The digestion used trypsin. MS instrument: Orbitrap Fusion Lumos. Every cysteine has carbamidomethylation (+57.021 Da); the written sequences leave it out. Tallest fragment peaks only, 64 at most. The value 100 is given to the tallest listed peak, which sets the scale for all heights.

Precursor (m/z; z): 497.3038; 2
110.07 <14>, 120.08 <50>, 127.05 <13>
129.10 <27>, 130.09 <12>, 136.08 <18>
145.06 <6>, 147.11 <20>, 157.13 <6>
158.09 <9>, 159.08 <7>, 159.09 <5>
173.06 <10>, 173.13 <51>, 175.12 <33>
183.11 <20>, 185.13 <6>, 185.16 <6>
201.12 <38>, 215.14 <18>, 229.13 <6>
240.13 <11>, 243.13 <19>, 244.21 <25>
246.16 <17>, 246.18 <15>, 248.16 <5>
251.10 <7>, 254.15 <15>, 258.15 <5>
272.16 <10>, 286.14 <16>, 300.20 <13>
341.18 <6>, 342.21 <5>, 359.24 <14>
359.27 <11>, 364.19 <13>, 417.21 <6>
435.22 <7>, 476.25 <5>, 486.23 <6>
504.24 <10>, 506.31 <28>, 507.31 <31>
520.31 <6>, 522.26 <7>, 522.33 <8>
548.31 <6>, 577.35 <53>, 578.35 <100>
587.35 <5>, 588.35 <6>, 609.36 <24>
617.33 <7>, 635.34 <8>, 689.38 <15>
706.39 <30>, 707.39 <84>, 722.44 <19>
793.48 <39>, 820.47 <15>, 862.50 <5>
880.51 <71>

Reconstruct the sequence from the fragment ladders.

The precursor ion at m/z 497.3038 carries charge 2+, so its neutral mass is 992.593 Da.

The y ladder begins at 19.018 (water plus a proton) and is read from the C-terminus:
y1 147.11: +128.09 = K
y2 246.18: +99.07 = V
y3 359.27: +113.09 = L/I
y4 522.33: +163.06 = Y
y5 609.36: +87.03 = S
y6 722.44: +113.08 = L/I
y7 793.48: +71.04 = A
y8 880.51: +87.03 = S
Whole peptide (MH+) minus the last y ion: 113.09 = L/I

In the b series, reading runs from the N-terminus and begins at a proton (1.007):
b2 201.12: +200.11 = a gap, perhaps L/I + S, or T + V
b3 272.16: +71.04 = A
b 635.34: +363.18 = an unresolved gap
Remaining mass between the last b ion and MH+ - H2O: 340.25 = an unresolved gap

Assigned peptide ISALSYLVK, theoretical mass 992.591 Da. Caveat: nothing in these steps tells L from I.

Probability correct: 0.99
Peaks accounted for:
mz,ion
129.10,y1-H2O
130.09,y1-NH3
136.08,immonium Y
147.11,y1
173.13,a2
183.11,b2-H2O
201.12,b2
246.18,y2
254.15,b3-H2O
272.16,b3
359.27,y3
364.19,int. LSY
435.22,int. ALSY
522.33,y4
609.36,y5
617.33,b6-H2O
635.34,b6
722.44,y6
793.48,y7
862.50,y8-H2O
880.51,y8
Probable co-eluting peptide: GDLEAFLAR, 2+, precursor 496.26. Ions: b2 173.06, y1 175.12, y2 246.16, b3 286.14, y3 359.24, y4 506.31, y5 577.35, y6 706.39